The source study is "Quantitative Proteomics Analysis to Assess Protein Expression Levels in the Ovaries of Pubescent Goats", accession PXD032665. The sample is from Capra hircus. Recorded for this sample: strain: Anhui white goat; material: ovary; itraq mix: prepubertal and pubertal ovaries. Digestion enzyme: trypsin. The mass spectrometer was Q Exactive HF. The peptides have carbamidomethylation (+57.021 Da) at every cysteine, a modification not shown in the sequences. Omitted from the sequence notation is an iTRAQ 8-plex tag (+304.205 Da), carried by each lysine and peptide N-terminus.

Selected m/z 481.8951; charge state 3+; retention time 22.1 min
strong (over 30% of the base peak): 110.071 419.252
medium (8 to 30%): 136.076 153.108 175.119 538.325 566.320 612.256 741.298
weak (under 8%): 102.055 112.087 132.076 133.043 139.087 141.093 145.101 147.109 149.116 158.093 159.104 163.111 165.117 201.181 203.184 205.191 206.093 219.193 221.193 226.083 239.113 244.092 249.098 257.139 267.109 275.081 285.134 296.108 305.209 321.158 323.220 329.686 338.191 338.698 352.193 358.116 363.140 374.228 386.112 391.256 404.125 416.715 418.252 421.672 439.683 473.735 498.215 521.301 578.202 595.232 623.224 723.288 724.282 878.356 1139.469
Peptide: NFHENCYR (99%)
Calculated monoisotopic mass: 1442.6668 Da
Intensity explained: 78%
Precursor neutral mass: 1442.663 Da
Stretches of unproven order: C6-Y7
Ion assignments: 102.055 immonium E, 110.071 immonium H, 112.087 immonium R-NH3, 133.043 immonium C(cam), 136.076 immonium Y, 158.093 y1-NH3, 175.119 y1, 226.083 int(EN-H2O), 239.113 int(HE-CO), 244.092 int(EN), 249.098 int(HE-H2O), 257.139 int(FH-CO), 267.109 int(HE), 275.081 int(NC), 285.134 int(FH), 321.158 y2-NH3, 352.193 b3^2, 386.112 int(ENC-H2O), 391.256 a1, 404.125 int(ENC), 416.715 b4^2, 419.252 b1, 439.683 y6^2, 473.735 b5^2, 498.215 y3, 538.325 a2, 566.320 b2, 595.232 y4-NH3, 612.256 y4, 723.288 y5-H2O, 741.298 y5, 878.356 y6